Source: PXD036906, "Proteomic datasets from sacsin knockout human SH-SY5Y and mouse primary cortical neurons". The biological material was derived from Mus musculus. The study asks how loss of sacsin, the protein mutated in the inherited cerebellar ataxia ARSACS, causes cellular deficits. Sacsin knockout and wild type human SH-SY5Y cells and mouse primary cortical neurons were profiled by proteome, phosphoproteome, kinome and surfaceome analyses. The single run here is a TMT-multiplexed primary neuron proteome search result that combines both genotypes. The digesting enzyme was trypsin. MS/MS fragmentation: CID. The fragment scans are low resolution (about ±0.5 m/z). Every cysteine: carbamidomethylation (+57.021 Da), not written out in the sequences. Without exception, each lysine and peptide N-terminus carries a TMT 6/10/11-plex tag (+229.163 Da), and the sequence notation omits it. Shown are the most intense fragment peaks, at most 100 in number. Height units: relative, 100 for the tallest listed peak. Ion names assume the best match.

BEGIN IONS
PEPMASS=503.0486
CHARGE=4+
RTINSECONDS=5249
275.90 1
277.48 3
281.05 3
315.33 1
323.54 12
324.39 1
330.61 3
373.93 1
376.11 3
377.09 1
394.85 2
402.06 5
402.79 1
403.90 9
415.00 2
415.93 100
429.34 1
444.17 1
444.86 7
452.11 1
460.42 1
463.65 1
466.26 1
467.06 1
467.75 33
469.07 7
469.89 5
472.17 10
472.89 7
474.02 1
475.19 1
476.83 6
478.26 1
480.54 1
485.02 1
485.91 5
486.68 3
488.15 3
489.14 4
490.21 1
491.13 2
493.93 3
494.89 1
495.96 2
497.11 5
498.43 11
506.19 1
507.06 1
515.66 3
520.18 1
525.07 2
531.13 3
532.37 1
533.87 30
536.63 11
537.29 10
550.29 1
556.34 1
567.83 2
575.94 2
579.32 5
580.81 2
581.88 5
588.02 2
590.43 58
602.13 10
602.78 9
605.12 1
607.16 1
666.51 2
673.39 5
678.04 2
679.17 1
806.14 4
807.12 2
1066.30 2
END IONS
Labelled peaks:
| m/z | ion |
|---|---|
| 403.90 | b5(2+) |
| 415.93 | y3(2+) |
| 472.17 | y4(2+) |
| 533.87 | b7(2+) |
| 536.63 | y5(2+) |
| 590.43 | b8(2+) |
| 602.13 | y6(2+) |
| 666.51 | y7(2+) |
Match: EATFQMELPKK 0.99
Modified residues: only the fixed ones | Calculated monoisotopic mass: 2008.1636 Da | Precursor mass error: +0.9 ppm | Intensity explained: 50% | Backbone bonds with an ion: 5 of 10 | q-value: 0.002 | Protein match: Inter-alpha-trypsin inhibitor heavy chain H4 (ITIH4, Q3T052) | Residues: 67-77 | Order not shown by the fragments: E1-F4, P9-K11